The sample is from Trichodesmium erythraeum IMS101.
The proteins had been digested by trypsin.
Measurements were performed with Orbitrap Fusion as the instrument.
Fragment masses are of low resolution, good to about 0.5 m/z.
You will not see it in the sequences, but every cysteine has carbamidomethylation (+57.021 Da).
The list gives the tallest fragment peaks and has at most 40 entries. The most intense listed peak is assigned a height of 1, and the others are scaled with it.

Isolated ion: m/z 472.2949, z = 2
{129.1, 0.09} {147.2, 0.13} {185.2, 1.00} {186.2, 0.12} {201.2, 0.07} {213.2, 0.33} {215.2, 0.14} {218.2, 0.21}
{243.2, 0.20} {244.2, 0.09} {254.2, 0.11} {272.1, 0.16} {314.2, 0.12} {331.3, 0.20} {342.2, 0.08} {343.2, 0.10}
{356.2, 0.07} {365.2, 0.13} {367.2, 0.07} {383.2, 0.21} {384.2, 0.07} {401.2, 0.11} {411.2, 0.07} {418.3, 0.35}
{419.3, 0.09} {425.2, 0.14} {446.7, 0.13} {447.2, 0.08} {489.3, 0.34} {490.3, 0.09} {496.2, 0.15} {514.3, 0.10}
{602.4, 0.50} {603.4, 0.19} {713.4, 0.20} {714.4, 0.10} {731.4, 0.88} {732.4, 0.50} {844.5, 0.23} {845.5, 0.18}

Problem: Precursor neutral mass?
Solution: The m/z less the proton mass (1.00728), all multiplied by 2, is 942.575 Da.

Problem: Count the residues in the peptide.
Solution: Residue count: 9.

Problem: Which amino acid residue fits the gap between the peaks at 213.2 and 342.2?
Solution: Measured gap 129.0 versus residue mass 129.0: a match to glutamate (E).

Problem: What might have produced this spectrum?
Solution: VLELASLAK
Probability: 0.99

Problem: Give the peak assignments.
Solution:
- y_1-H2O, 129.1
- y_1, 147.2
- a_2, 185.2
- b_2, 213.2
- y_2, 218.2
- a_3 or y_3-NH3, 314.2
- y_3, 331.3
- b_3, 342.2
- y_4-NH3, 401.2
- y_4, 418.3
- y_4 13C, 419.3
- y_5, 489.3
- y_5 13C, 490.3
- y_6, 602.4
- y_6 13C, 603.4
- y_7-H2O, 713.4
- y_7, 731.4
- y_7 13C, 732.4
- y_8, 844.5

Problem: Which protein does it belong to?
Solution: Large ribosomal subunit protein bL20 (rplT, Q114D6), residues 109 to 117.

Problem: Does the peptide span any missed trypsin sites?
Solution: Count: 0.